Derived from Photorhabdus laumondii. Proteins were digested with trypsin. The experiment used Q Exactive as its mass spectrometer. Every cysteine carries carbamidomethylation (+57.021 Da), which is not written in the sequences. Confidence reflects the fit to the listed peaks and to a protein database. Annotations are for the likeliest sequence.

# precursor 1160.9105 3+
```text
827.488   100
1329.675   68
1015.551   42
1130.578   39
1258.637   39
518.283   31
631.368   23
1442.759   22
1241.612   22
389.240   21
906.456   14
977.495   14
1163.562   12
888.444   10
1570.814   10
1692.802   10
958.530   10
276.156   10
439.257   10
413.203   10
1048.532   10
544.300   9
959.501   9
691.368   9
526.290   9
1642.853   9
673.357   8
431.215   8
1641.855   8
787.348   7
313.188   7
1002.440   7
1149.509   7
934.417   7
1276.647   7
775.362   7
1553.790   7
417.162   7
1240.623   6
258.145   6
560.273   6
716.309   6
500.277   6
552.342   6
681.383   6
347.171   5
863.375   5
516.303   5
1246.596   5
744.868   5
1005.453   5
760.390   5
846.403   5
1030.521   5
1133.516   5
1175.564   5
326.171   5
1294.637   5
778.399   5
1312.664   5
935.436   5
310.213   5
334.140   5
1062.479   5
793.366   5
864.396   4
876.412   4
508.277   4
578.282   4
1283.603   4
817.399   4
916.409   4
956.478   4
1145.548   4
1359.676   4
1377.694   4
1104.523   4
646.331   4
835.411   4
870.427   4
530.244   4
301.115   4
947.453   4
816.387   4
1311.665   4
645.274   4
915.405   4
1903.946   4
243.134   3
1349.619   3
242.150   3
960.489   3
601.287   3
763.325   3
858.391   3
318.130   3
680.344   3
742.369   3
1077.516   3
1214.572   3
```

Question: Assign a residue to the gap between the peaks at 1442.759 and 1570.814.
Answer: gap=128.055; residue=glutamine (Q); residue mass=128.059

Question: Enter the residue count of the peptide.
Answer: Peptide length = 33 residues.

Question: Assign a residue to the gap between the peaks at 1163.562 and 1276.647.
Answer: Observed difference: 113.085. Matching residue: leucine or isoleucine (L/I). Residue mass: 113.084.

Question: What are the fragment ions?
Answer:
276.156,y2 +EK
389.240,y3 +L
518.283,y4 +E
631.368,y5 +I
827.488,y7 +PV
958.530,y8 +M
1015.551,y9 +G
508.277,y9++
1130.578,y10 +D
1258.637,y11 +Q
1329.675,y12 +A
1442.759,y13 +L
1570.814,y14 +Q
1641.855,y15 +A
1903.946,y17 +DF
431.215,b4
544.300,b5 +L
691.368,b6 +F
778.399,b7 +S
906.456,b9 +GA
977.495,b10 +A
1048.532,b11 +A
1163.562,b12 +D
1276.647,b13 +L
1377.694,b14 +T
1692.802,b17 +EAD
258.145,y2-H2O
500.277,y4-H2O
1240.623,y11-H2O
1241.612,y11-NH3
1311.665,y12-H2O
1553.790,y14-NH3
326.171,b3-H2O
413.203,b4-H2O
526.290,b5-H2O
673.357,b6-H2O
760.390,b7-H2O
888.444,b9-H2O
1030.521,b11-H2O
1145.548,b12-H2O
1359.676,b14-H2O
516.303,a5
242.150,internal QL
243.134,internal IE
301.115,internal QDG
310.213,internal PVI
313.188,internal AQL
318.130,internal TES
334.140,internal ADF
347.171,internal FAQ
417.162,internal TEAD
439.257,internal PVIE
552.342,internal PVIEL
681.383,internal PVIELE
1312.664,y12-H2O 13C
1642.853,y15 13C

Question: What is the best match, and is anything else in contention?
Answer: ITESLFSGAAADLTEADFAQLAQDGMPVIELEK
Estimated confidence: 99%

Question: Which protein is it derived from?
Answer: Tyrosine--tRNA ligase 1 (tyrS1, Q7N3W6), residues 323 to 355.

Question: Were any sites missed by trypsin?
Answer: Count: 0.

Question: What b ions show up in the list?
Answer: b4, b5, b6, b7, b9, b10, b11, b12, b13, b14 and b17.

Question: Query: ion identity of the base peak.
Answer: m/z 827.488 is due to y7, that is, the last 7 residues (PVIELEK), charge 1+.